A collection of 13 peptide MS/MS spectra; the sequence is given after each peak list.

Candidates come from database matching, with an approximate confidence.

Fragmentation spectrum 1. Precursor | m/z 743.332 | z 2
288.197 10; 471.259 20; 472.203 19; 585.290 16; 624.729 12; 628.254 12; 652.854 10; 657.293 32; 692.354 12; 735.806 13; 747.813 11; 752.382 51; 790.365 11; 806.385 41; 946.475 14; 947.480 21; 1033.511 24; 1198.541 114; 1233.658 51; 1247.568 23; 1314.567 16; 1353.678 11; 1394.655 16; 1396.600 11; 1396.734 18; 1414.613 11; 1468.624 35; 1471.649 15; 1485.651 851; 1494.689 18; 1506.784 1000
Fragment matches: 472.203 y3 | 585.290 y4 | 1198.541 y9 | 657.293 y10(2+) | 1414.613 y11 | 628.254 b6 | 1396.600 y11-H2O | 1485.651 prec
Shortlist:
- ATDPNEC[+57.0215]IIC[+57.0215]HR: 0.90
Chemical formula: C59H96N20O21S2 | Order not fixed by the main ion series: P4-E6, C7-I8, C10-R12

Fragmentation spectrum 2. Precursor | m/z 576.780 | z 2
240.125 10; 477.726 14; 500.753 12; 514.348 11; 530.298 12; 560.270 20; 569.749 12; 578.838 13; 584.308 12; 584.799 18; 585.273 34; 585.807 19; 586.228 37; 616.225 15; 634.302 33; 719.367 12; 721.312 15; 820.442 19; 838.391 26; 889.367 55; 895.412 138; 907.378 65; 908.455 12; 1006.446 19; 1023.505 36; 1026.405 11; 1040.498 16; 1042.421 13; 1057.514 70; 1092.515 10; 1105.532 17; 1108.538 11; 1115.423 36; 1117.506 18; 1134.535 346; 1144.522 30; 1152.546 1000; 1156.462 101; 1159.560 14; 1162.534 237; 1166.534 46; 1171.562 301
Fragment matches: 634.302 y6 | 838.391 y8 | 895.412 y9 | 1023.505 y10 | 721.312 b7 | 907.378 b9 | 1006.446 b10 | 889.367 b9-H2O | 1152.546 prec
Shortlist:
- EKGGFSDADVK: 0.90
Chemical formula: C49H77N13O19 | Species: Mus musculus | Order not fixed by the main ion series: G4-F5, S6-D7, A8-D9

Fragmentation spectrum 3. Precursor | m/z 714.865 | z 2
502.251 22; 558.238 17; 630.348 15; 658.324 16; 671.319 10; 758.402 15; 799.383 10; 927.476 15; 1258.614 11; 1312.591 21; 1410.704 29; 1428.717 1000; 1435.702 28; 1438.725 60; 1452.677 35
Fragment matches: 502.251 y4 | 630.348 y5 | 758.402 y6 | 1258.614 y10 | 658.324 y11(2+) | 558.238 b5 | 671.319 b6 | 799.383 b7 | 927.476 b8 | 1428.717 prec
Shortlist:
- IGEEEIQKPEEK: 0.90
Chemical formula: C61H101N15O24 | Species: Mus musculus | Order not fixed by the main ion series: P9-K12

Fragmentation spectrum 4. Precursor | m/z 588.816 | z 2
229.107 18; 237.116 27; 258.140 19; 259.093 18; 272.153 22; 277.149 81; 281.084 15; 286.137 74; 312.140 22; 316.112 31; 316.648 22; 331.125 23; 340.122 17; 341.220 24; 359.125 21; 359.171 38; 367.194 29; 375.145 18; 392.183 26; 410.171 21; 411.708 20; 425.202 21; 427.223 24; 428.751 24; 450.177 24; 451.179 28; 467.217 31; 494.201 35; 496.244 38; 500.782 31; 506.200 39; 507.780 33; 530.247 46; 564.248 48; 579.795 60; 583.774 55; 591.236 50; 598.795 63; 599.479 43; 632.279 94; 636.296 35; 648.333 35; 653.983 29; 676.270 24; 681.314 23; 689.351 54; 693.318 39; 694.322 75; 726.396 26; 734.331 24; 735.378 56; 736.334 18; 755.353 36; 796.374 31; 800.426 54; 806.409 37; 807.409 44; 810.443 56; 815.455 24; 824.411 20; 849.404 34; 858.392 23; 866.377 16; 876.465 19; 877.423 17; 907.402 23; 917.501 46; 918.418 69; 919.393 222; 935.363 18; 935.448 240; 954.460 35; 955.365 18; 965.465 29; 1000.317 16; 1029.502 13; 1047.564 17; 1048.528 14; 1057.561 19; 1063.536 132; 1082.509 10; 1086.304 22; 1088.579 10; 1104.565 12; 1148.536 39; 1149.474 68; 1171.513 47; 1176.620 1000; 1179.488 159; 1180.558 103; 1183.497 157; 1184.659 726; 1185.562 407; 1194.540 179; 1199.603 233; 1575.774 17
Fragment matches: 367.194 y3 | 636.296 y6 | 693.318 y7 | 806.409 y8 | 935.448 y9 | 1063.536 y10 | 810.443 b8 | 918.418 y9-NH3 | 1176.620 prec
Shortlist:
- IKELGGPDYGK: 0.90
Chemical formula: C53H85N13O17 | Order not fixed by the main ion series: G6-D8, Y9-K11

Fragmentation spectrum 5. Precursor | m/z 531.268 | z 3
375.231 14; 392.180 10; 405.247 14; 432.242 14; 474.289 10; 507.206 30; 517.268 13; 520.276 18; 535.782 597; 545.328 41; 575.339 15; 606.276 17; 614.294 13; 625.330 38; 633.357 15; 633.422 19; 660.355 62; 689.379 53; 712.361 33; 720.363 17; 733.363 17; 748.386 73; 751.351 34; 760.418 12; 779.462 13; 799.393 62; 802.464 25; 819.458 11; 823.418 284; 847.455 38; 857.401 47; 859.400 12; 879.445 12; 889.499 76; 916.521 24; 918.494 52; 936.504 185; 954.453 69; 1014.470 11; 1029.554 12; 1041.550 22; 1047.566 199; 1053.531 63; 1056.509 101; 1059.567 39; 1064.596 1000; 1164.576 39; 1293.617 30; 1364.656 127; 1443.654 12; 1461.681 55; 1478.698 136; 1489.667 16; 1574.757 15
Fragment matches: 614.294 y4 | 751.351 y5 | 879.445 y6 | 1164.576 y9 | 1293.617 y10 | 1364.656 y11 | 1478.698 y12 | 1461.681 y12-NH3
Shortlist:
- INAEDGLKHEYFR: 0.99
Chemical formula: C71H106N20O22 | Species: Mus musculus | Order not fixed by the main ion series: D5-L7, E10-R13

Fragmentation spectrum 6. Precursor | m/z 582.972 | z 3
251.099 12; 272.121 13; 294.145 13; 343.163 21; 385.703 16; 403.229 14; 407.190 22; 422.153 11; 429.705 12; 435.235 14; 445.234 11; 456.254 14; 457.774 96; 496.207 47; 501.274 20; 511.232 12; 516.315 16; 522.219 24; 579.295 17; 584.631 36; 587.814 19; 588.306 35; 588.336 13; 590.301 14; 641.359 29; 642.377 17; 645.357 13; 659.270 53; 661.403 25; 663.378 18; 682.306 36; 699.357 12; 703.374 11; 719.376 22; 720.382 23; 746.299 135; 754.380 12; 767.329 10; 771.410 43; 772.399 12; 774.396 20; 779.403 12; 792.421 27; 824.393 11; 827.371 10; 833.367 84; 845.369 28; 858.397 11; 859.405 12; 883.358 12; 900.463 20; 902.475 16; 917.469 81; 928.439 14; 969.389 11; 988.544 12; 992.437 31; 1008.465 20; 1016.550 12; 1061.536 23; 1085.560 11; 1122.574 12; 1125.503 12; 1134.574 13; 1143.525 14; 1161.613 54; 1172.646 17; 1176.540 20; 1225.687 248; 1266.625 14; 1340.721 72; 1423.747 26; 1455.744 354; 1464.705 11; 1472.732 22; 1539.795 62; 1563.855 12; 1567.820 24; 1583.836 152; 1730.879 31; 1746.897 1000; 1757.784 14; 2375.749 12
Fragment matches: 645.357 y5 | 457.774 y7(2+) | 1225.687 y10 | 1340.721 y11 | 1455.744 y12 | 1583.836 y13 | 792.421 y13(2+) | 407.190 b3 | 522.219 b4 | 833.367 b7 | 928.439 b8-H2O | 1746.897 prec
Shortlist:
- YKDDPVDLRLDIER: 0.90
Chemical formula: C76H123N21O26 | Species: Mus musculus | Order not fixed by the main ion series: P5-D7, L8-R9, L10-R14

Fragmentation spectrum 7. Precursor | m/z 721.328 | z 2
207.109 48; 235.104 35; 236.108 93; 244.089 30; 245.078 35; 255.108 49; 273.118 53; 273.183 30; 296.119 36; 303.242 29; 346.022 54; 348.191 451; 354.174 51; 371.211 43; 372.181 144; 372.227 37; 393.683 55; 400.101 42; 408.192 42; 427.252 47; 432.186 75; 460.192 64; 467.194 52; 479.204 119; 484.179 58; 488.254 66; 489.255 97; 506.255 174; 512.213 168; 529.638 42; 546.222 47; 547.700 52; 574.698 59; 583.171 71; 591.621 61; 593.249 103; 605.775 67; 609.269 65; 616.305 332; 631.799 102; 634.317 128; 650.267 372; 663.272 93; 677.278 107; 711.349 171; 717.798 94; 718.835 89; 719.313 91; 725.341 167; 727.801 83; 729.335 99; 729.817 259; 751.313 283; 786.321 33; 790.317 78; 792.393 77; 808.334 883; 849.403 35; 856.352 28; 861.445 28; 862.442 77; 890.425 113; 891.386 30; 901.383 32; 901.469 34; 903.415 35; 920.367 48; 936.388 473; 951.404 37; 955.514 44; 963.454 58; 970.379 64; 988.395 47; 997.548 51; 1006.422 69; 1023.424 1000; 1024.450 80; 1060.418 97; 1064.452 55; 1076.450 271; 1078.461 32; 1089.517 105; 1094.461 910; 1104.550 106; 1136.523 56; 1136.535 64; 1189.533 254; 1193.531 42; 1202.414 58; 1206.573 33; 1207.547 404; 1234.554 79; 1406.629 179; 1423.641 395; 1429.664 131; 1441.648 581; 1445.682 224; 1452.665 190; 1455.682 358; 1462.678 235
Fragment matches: 479.204 y4 | 593.249 y5 | 650.267 y6 | 751.313 y7 | 808.334 y8 | 936.388 y9 | 1023.424 y10 | 512.213 y10(2+) | 1094.461 y11 | 1207.547 y12 | 235.104 b2 | 348.191 b3 | 506.255 b5 | 634.317 b6 | 792.393 b8 | 849.403 b9 | 963.454 b10 | 790.317 y8-H2O | 460.192 y9-NH3(2+) | 1076.450 y11-H2O | 1189.533 y12-H2O | 488.254 b5-H2O | 616.305 b6-H2O | 207.109 a2 | 1441.648 prec | 255.108 int(SQG-H2O) | 273.118 int(SQG)
Shortlist:
- SFIASQGTGNSC[+57.0215]GR: 0.99
Chemical formula: C57H92N20O22S | Species: Mus musculus | Order not fixed by the main ion series: S1-F2, S11-R14

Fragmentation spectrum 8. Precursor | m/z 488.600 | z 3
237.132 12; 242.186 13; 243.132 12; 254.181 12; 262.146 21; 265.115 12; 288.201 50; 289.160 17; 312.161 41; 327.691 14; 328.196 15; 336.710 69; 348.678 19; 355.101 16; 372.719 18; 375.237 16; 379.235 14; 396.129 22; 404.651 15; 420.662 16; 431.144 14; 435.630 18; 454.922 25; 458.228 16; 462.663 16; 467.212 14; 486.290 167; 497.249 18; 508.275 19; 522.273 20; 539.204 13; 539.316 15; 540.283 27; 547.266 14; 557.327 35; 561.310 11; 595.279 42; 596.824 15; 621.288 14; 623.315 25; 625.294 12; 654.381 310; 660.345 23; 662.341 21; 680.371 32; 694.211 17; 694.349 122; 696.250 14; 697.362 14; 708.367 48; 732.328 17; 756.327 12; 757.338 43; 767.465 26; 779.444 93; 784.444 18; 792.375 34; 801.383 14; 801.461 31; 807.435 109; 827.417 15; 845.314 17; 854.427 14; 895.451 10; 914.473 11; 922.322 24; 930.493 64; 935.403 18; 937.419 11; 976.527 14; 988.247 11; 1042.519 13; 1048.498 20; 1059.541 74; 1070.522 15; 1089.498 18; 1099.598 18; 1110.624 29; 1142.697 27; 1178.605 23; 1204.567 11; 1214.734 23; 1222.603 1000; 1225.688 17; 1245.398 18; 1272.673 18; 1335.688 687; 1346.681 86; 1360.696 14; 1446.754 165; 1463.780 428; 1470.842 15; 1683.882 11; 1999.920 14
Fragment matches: 288.201 y2 | 336.710 y5(2+) | 801.461 y6 | 930.493 y7 | 1059.541 y8 | 1222.603 y9 | 1335.688 y10 | 242.186 b2 | 792.375 b6 | 328.196 y5-NH3(2+) | 1042.519 y8-NH3 | 1463.780 prec | 243.132 int(EL)
Shortlist:
- KIYEEEVRELR: 0.99
Chemical formula: C64H106N18O21 | Species: Mus musculus | Order not fixed by the main ion series: V7-E9, L10-R11

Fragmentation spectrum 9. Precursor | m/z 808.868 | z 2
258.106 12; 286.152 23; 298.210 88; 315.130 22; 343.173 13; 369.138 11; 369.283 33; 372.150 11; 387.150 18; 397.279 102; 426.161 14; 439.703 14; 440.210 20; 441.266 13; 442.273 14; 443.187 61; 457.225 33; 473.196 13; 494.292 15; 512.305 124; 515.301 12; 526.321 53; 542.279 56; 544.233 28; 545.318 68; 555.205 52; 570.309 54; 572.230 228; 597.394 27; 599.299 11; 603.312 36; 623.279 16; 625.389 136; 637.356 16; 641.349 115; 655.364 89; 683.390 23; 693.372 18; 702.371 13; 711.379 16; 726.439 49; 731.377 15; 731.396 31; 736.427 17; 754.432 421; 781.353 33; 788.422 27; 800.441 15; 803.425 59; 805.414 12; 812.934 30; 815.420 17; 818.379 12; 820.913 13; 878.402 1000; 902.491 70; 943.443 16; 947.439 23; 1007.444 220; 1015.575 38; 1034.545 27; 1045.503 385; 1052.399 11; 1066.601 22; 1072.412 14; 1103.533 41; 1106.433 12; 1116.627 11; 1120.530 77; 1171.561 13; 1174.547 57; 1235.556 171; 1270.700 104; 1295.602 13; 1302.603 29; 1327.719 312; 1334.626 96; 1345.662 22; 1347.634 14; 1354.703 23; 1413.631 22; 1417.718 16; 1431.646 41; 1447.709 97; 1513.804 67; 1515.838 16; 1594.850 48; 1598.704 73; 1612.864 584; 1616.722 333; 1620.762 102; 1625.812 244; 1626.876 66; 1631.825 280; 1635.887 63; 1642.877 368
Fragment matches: 545.318 y4 | 731.396 y5 | 788.422 y6 | 1045.503 y8 | 1174.547 y9 | 1302.603 y10 | 1431.646 y11 | 315.130 b3 | 443.187 b4 | 572.230 b5 | 1072.412 b9 | 1413.631 y11-H2O | 426.161 b4-NH3 | 555.205 b5-NH3 | 544.233 a5 | 1616.722 prec
Shortlist:
- ANEQEPC[+57.0215]GWWLAR: 0.90
Chemical formula: C71H101N21O21S | Species: Mus musculus | Order not fixed by the main ion series: A1-N2, P6-C7, W10-R13

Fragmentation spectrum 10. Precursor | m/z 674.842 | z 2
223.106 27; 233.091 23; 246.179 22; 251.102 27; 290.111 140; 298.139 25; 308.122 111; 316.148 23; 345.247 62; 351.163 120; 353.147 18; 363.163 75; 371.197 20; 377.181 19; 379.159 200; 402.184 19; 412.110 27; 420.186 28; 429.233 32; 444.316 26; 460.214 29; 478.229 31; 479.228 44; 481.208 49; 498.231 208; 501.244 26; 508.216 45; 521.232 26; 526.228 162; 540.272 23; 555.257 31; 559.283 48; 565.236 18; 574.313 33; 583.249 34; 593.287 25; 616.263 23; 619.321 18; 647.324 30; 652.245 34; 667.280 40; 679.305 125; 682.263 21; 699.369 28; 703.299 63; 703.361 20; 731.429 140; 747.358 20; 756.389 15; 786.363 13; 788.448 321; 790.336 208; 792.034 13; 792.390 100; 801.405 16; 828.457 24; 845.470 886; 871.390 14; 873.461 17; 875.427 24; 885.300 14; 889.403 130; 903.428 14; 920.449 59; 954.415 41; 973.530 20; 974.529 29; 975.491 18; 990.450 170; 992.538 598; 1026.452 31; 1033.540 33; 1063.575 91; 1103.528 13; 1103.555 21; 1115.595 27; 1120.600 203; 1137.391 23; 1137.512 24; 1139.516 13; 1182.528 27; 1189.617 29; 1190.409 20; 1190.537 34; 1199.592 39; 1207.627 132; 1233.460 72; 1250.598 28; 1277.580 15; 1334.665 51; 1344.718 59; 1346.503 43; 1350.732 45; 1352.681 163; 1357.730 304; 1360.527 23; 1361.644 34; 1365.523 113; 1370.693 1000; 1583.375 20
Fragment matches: 521.232 y4 | 679.305 y6 | 792.390 y7 | 920.449 y8 | 1033.540 y9 | 316.148 b3 | 429.233 b4 | 828.457 b8 | 903.428 y8-NH3 | 298.139 b3-H2O | 540.272 b5-NH3
Shortlist:
- VSELQLSAMDQK: 0.90
Chemical formula: C56H97N15O21S | Species: Mus musculus | Order not fixed by the main ion series: V1-E3, S7-A8, M9-K12

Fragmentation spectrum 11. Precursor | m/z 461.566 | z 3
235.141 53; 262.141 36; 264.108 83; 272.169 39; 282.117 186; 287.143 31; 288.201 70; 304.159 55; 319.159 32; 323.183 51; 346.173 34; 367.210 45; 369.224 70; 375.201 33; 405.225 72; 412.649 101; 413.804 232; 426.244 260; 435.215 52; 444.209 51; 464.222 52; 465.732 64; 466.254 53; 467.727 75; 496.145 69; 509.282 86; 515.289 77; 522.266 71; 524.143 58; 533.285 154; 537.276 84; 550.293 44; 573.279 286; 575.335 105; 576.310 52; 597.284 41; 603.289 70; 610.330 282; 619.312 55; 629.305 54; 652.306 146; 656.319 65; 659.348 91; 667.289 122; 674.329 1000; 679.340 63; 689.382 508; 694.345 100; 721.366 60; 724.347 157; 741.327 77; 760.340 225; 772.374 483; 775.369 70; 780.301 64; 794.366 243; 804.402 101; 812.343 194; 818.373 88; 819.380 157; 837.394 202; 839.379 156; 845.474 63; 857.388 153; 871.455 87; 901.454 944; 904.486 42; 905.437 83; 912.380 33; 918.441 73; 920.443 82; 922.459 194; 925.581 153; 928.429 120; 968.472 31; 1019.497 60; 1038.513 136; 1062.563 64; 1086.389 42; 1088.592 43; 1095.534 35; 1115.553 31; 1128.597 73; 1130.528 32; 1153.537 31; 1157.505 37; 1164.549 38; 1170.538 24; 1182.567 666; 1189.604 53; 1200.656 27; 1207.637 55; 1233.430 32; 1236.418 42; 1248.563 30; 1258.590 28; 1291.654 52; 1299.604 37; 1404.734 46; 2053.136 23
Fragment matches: 405.225 y3 | 533.285 y4 | 804.402 y7 | 901.454 y8 | 1038.513 y9 | 1095.534 y10 | 1182.567 y11 | 1164.549 y11-H2O | 464.222 b5-H2O
Shortlist:
- SLSGHPEAAQMVR: 0.99
Chemical formula: C57H95N19O19S | Species: Mus musculus | Order not fixed by the main ion series: S1-L2, E7-A9, M11-R13

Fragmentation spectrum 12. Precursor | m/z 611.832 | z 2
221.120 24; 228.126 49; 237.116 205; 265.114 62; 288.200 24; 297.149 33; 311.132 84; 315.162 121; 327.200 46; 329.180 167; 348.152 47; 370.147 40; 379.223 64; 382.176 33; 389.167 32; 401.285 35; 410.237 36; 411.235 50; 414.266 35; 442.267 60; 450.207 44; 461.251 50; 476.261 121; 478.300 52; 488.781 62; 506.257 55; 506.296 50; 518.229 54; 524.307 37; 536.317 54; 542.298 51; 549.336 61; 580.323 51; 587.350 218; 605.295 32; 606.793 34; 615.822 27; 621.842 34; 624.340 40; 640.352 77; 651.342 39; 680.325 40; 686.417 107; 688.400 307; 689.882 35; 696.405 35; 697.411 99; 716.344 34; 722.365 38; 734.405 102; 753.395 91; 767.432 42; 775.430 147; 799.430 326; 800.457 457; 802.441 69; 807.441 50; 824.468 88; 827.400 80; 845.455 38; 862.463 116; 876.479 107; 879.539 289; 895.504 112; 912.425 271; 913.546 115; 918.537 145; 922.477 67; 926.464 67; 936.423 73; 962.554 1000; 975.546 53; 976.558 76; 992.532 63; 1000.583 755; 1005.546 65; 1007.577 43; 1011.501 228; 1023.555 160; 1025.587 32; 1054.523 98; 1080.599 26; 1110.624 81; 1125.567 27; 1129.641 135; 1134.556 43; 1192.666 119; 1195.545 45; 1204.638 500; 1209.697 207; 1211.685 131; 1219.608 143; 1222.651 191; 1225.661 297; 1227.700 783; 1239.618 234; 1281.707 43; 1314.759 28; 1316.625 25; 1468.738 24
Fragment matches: 478.300 y4 | 549.336 y5 | 696.405 y6 | 824.468 y7 | 895.504 y8 | 1023.555 y9 | 807.441 y7-NH3 | 311.132 b3-NH3 | 1222.651 prec
Shortlist:
- QAQAQFAAFLK: 0.90
Chemical formula: C57H87N15O15 | Species: Mus musculus | Order not fixed by the main ion series: Q1-A2, A8-K11

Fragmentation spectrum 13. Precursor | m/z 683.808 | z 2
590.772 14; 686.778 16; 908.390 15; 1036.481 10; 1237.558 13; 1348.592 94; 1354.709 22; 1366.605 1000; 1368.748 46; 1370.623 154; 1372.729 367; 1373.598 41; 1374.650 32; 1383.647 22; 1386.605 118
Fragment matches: 908.390 y8 | 1036.481 y9 | 590.772 y11(2+) | 1237.558 y12 | 1366.605 prec
Shortlist:
- EGGSKSDSEDVTR: 0.90
Chemical formula: C52H87N17O26 | Species: Mus musculus | Order not fixed by the main ion series: G3-S4, S6-R13

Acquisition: The analysed material came from Mus musculus. Digestion enzyme: trypsin. The instrument was timsTOF Pro 2. Fragment m/z values are singly charged equivalents where a charge could be assigned, and as recorded otherwise.